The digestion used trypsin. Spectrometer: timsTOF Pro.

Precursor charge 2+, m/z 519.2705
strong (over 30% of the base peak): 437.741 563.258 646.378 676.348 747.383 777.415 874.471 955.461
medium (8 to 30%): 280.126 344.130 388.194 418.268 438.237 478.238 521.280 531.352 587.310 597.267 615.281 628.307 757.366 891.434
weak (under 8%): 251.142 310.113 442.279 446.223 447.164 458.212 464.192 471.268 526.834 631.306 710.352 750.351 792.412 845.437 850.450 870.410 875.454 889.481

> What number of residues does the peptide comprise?
Residue count: 9.

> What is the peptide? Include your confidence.
YPMDLGTIK (99%)

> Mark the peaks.
344.130: internal PMD | 418.268: y4 | 437.741: y8++ | 531.352: y5 | 615.281: internal PMDLGT | 646.378: y6 | 777.415: y7 | 874.471: y8 | 891.434: b8

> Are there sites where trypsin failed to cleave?
No missed sites.

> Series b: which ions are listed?
b8.

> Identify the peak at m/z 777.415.
The peak at m/z 777.415 is the ion y7, which here means the last 7 residues (MDLGTIK), charge 1+.

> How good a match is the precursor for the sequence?
Since the calculated m/z is 519.2704, the error works out to +0.1 ppm.